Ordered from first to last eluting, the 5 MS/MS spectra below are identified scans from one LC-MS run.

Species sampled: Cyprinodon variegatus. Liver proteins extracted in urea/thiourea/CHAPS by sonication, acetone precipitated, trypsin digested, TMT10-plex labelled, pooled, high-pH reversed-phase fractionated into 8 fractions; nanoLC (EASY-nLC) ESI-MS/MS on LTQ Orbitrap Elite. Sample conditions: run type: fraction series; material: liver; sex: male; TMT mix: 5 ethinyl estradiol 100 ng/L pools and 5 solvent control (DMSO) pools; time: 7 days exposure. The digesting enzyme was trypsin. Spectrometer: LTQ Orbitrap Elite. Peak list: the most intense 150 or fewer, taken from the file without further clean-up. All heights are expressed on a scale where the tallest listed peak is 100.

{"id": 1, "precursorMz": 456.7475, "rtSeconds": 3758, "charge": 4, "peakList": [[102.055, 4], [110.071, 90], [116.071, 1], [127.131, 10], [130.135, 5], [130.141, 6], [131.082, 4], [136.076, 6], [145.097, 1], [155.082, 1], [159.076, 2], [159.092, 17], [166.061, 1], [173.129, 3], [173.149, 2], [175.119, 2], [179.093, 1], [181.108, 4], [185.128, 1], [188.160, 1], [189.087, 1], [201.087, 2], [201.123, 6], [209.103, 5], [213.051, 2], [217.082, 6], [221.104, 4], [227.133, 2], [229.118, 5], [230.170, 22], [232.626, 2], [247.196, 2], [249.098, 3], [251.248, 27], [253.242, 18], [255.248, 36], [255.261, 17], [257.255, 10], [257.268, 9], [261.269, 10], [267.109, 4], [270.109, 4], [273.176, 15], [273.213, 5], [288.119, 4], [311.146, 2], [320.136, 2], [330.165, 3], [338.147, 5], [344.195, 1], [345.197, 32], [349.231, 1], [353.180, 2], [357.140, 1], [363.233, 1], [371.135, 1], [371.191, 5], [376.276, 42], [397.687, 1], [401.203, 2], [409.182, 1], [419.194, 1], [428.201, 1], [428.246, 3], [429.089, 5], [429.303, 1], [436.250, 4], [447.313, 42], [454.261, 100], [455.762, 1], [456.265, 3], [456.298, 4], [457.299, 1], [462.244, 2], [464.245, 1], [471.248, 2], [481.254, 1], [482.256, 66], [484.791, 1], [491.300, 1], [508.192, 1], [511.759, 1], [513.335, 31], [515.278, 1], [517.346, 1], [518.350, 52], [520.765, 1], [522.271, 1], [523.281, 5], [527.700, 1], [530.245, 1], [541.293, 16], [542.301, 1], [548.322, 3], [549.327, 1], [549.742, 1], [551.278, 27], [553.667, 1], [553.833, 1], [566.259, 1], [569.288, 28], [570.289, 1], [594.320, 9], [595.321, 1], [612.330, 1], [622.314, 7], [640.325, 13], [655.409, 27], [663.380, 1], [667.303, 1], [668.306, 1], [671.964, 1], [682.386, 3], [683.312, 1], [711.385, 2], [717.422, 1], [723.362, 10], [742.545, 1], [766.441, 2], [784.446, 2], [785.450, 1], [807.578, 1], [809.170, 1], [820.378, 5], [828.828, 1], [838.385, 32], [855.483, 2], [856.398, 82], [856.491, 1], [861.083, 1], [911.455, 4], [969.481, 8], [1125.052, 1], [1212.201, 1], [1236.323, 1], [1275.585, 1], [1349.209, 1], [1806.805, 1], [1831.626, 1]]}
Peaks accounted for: [(102.055, "immonium E"), (110.071, "immonium H"), (127.131, "tag reporter"), (130.135, "tag reporter"), (130.141, "tag reporter"), (131.082, "int SA-CO"), (159.076, "int SA"), (181.108, "int HA-CO"), (185.128, "int LA"), (189.087, "int TD-CO"), (201.087, "int AE"), (201.123, "int DL-CO"), (209.103, "int HA"), (217.082, "int TD"), (229.118, "int DL"), (230.170, "whole tag"), (232.626, "b2-H2O++"), (249.098, "int EH-H2O"), (267.109, "int EH"), (270.109, "int ATD-H2O"), (288.119, "int ATD"), (320.136, "int AEH-H2O"), (330.165, "int TDL"), (338.147, "int AEH"), (345.197, "b1"), (371.191, "b5++"), (376.276, "y1"), (401.203, "int ATDL"), (409.182, "int AEHA"), (428.246, "y6++"), (429.303, "y2-H2O"), (447.313, "y2"), (454.261, "a2"), (464.245, "b2-H2O"), (482.256, "b2"), (484.791, "y7++"), (511.759, "b8-H2O++"), (518.350, "y3"), (520.765, "b8++"), (541.293, "a3"), (542.301, "a3 M+1"), (551.278, "b3-H2O"), (569.288, "b3"), (570.289, "b3 M+1"), (612.330, "a4"), (622.314, "b4-H2O"), (640.325, "b4"), (655.409, "y4"), (723.362, "b5-H2O"), (766.441, "y5-H2O"), (784.446, "y5"), (785.450, "y5 M+1"), (838.385, "b6-H2O"), (855.483, "y6"), (856.398, "b6"), (856.491, "y6 M+1"), (969.481, "b7")]
Assignment: (tmt)-DHSATDLAEHAAK(tmt)
Estimated confidence: 99%
Also possible: -
Chemical formula: C72[13C]8H128N20[15N]2O26
Error: +1.6 ppm
Share of listed intensity explained: 71%
Bonds covered: 12 of 12
Measured neutral mass: 1822.961 Da

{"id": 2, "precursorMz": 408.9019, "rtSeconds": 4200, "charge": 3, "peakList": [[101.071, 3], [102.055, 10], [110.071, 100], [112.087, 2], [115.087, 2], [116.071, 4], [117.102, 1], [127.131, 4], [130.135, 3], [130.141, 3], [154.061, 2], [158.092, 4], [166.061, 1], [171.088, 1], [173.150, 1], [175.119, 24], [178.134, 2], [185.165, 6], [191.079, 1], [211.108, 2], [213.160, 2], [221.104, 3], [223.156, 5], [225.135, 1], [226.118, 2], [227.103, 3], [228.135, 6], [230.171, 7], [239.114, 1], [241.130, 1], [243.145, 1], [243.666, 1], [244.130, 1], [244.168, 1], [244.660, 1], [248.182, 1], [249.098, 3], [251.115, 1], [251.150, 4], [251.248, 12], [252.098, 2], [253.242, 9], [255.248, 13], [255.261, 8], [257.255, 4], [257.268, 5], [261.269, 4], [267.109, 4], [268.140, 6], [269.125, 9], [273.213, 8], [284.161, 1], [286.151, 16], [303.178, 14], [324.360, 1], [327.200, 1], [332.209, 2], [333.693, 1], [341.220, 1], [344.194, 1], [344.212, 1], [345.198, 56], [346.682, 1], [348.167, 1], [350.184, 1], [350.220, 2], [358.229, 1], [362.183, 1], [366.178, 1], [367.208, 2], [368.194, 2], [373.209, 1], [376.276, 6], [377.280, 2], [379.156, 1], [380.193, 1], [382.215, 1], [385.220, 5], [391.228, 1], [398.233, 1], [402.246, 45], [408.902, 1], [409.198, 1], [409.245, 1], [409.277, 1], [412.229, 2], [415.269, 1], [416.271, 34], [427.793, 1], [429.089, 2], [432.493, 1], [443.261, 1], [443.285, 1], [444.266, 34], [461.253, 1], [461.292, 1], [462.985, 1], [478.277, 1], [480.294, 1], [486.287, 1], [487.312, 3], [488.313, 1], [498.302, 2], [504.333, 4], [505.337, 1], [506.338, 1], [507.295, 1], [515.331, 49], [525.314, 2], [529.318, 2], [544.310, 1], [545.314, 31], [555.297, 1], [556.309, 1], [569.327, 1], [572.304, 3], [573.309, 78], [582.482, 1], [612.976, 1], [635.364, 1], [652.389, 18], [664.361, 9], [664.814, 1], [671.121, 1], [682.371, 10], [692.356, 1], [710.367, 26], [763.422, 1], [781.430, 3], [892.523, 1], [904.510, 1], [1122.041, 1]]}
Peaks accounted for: [(101.071, "immonium Q"), (102.055, "immonium E"), (110.071, "immonium H"), (112.087, "immonium R-NH3"), (127.131, "tag reporter"), (130.135, "tag reporter"), (130.141, "tag reporter"), (158.092, "y1-NH3"), (175.119, "y1"), (185.165, "int LV-CO"), (213.160, "int LV"), (223.156, "int HL-CO"), (228.135, "int VQ"), (230.171, "whole tag"), (239.114, "int EH-CO"), (249.098, "int EH-H2O"), (251.150, "int HL"), (267.109, "int EH"), (286.151, "y2-NH3"), (303.178, "y2"), (341.220, "int LVQ"), (345.198, "b1"), (346.682, "b4-H2O++"), (348.167, "int VEH-H2O"), (350.220, "int HLV"), (362.183, "int EHL-H2O"), (366.178, "int VEH"), (380.193, "int EHL"), (382.215, "y6-H2O++"), (385.220, "y3-NH3"), (402.246, "y3"), (408.902, "parent+++"), (412.229, "b5++"), (416.271, "a2"), (444.266, "b2"), (478.277, "int HLVQ"), (498.302, "y4-NH3"), (515.331, "y4"), (545.314, "a3"), (555.297, "b3-H2O"), (573.309, "b3"), (635.364, "y5-NH3"), (652.389, "y5"), (682.371, "a4"), (692.356, "b4-H2O"), (710.367, "b4"), (763.422, "y6-H2O"), (781.430, "y6"), (904.510, "b6-H2O")]
Assignment: (tmt)-DVEHLVQR
Estimated confidence: 99%
Also possible: -
Chemical formula: C50[13C]4H90N15[15N]O16
Error: +1.1 ppm
Share of listed intensity explained: 78%
Bonds covered: 7 of 7
Measured neutral mass: 1223.684 Da

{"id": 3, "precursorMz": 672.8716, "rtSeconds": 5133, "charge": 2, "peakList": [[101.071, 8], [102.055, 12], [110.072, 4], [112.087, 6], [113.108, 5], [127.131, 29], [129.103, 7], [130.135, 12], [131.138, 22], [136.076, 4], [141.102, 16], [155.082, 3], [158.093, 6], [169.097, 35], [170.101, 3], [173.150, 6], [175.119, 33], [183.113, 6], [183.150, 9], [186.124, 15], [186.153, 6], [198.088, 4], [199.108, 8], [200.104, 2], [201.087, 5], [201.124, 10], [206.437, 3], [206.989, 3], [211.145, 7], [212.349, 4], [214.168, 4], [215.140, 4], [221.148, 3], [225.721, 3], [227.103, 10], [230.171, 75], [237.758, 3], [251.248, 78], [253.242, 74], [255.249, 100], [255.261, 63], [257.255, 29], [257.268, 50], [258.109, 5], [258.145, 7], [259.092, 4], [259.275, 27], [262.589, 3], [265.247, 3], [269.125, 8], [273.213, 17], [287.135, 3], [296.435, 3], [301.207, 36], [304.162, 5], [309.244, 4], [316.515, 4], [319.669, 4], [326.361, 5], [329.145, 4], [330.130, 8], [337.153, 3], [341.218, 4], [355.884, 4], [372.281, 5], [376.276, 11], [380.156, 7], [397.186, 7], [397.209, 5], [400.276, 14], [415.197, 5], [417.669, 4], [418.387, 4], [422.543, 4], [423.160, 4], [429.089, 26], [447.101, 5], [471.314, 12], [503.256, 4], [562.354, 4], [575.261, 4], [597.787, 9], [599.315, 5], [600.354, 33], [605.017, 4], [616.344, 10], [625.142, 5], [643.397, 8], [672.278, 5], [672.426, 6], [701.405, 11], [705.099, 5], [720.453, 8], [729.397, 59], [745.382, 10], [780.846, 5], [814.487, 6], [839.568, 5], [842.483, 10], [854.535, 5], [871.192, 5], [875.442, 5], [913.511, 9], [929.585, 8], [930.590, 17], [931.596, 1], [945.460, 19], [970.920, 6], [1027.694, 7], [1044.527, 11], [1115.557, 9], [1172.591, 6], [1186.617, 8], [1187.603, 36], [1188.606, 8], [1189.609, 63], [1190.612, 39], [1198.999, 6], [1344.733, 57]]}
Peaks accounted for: [(101.071, "immonium Q"), (102.055, "immonium E"), (112.087, "immonium R-NH3"), (127.131, "tag reporter"), (130.135, "tag reporter"), (131.138, "tag reporter"), (158.093, "y1-NH3"), (175.119, "y1"), (230.171, "whole tag"), (273.213, "a1"), (287.135, "y2-NH3"), (301.207, "b1"), (304.162, "y2"), (329.145, "int AQE"), (330.130, "int AEE"), (372.281, "a2"), (400.276, "b2"), (415.197, "y3-NH3"), (471.314, "b3"), (503.256, "y4"), (599.315, "y5-NH3"), (600.354, "b4"), (616.344, "y5"), (701.405, "a5"), (729.397, "b5"), (745.382, "y6"), (814.487, "a6"), (842.483, "b6"), (913.511, "b7"), (945.460, "y8"), (1044.527, "y9"), (1344.733, "parent")]
Assignment: (tmt)-AVAEELAQER
Estimated confidence: 99%
Also possible: -
Chemical formula: C54[13C]4H98N15[15N]O20
Error: +2.9 ppm
Share of listed intensity explained: 35%
Bonds covered: 9 of 9
Measured neutral mass: 1343.729 Da

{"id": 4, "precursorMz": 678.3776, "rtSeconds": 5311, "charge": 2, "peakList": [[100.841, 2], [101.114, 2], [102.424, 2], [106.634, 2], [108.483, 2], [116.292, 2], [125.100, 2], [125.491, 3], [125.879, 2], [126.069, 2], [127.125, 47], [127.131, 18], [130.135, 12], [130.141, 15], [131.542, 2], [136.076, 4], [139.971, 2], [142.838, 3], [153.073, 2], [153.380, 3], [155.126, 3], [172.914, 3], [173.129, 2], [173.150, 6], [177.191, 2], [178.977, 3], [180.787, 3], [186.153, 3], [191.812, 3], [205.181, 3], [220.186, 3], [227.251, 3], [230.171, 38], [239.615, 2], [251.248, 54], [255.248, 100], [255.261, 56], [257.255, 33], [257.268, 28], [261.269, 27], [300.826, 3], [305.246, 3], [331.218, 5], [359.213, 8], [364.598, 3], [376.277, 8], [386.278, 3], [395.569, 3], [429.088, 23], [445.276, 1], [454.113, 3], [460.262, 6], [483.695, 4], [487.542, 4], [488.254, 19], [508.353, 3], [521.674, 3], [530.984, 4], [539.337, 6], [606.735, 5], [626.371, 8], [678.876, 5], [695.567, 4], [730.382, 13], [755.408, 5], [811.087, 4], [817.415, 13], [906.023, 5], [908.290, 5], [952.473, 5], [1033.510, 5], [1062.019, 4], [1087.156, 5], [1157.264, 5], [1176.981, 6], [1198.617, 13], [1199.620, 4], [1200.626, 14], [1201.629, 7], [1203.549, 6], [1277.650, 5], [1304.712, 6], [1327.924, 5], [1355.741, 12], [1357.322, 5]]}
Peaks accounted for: [(127.125, "tag reporter"), (127.131, "tag reporter"), (130.135, "tag reporter"), (130.141, "tag reporter"), (136.076, "immonium Y"), (230.171, "whole tag"), (331.218, "a1"), (359.213, "b1"), (376.277, "y1"), (460.262, "a2"), (488.254, "b2"), (539.337, "y2"), (626.371, "y3"), (730.382, "b4"), (755.408, "y4"), (817.415, "b5"), (1355.741, "parent")]
Assignment: (tmt)-EELESYK(tmt)
Estimated confidence: 90%
Also possible: -
Chemical formula: C55[13C]8H100N10[15N]2O20
Error: +1.5 ppm
Share of listed intensity explained: 30%
Bonds covered: 6 of 6
Measured neutral mass: 1354.741 Da

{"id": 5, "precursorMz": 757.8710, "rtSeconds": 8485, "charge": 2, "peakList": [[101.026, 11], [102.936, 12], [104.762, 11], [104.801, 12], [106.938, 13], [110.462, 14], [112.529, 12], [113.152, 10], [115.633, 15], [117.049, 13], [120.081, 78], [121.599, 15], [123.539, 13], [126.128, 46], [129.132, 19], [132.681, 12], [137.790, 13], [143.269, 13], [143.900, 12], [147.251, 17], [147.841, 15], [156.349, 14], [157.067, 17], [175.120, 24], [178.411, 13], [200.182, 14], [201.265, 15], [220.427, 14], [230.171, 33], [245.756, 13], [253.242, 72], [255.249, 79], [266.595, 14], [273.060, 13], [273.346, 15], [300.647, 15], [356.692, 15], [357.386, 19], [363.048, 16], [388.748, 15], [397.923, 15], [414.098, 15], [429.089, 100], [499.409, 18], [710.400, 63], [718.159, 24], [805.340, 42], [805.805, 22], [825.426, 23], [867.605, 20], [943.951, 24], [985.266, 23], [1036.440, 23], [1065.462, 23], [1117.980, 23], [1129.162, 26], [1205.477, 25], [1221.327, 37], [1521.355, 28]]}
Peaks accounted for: [(120.081, "immonium F"), (126.128, "tag reporter"), (129.132, "tag reporter"), (175.120, "y1"), (230.171, "whole tag"), (710.400, "y6"), (805.340, "b5"), (825.426, "y7")]
Assignment: (tmt)-DETDDLFAGFR
Estimated confidence: 90%
Also possible: -
Chemical formula: C64[13C]4H100N15[15N]O23
Error: +1.5 ppm
Share of listed intensity explained: 24%
Bonds covered: 3 of 10
Measured neutral mass: 1513.727 Da